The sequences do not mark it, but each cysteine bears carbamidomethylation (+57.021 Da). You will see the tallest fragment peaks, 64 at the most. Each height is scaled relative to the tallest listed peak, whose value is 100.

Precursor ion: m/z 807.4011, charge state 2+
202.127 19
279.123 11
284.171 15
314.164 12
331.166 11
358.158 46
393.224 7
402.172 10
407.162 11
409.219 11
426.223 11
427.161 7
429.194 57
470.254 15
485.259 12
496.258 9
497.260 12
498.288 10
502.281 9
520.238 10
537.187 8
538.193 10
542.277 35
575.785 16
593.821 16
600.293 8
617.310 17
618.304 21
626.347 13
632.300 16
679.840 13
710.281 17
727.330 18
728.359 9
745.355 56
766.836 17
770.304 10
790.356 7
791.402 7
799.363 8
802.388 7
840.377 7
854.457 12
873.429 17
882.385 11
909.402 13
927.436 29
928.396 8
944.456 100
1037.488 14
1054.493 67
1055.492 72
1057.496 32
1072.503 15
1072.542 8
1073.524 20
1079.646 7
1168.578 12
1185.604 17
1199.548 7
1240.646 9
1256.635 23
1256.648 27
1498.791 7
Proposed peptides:
#1 DLEALQAQQDFAHK: 99%
Modified residues: none; Calculated mass: 1612.7845 Da; Precursor error: +1.9 ppm; Explained intensity: 52%; Bond coverage: 10 of 13; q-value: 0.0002; Protein's organism: Mus musculus; Order not shown by the fragments: L2-E3, F11-A12, H13-K14
Explained peaks:
202.127 19 ?
279.123 11 ?
284.171 15 y2
314.164 12 ?
331.166 11 ?
358.158 46 b3
393.224 7 ?
402.172 10 ?
407.162 11 ?
409.219 11 ?
426.223 11 ?
427.161 7 ?
429.194 57 b4
470.254 15 ?
485.259 12 y4-NH3
496.258 9 ?
497.260 12 ?
498.288 10 ?
502.281 9 y4
520.238 10 ?
537.187 8 ?
538.193 10 ?
542.277 35 b5
575.785 16 ?
593.821 16 ?
600.293 8 ?
617.310 17 y5
618.304 21 ?
626.347 13 ?
632.300 16 ?
679.840 13 ?
710.281 17 ?
727.330 18 ?
728.359 9 ?
745.355 56 y6
766.836 17 ?
770.304 10 ?
790.356 7 ?
791.402 7 ?
799.363 8 ?
802.388 7 ?
840.377 7 ?
854.457 12 ?
873.429 17 y7
882.385 11 ?
909.402 13 ?
927.436 29 y8-NH3
928.396 8 ?
944.456 100 y8
1037.488 14 ?
1054.493 67 y9-H2O
1055.492 72 y9-NH3
1057.496 32 ?
1072.503 15 y9
1072.542 8 ?
1073.524 20 ?
1079.646 7 ?
1168.578 12 y10-NH3
1185.604 17 y10
1199.548 7 ?
1240.646 9 ?
1256.635 23 y11
1256.648 27 ?
1498.791 7 y13

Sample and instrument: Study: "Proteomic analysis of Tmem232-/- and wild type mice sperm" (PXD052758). Sample from Mus musculus. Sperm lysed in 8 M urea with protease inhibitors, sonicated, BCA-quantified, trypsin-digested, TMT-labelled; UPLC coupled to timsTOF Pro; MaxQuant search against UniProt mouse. Proteolysis was carried out with trypsin. The spectra were recorded on timsTOF Pro. Processing: isotope clusters collapsed and converted to charge 1; other peaks left as measured.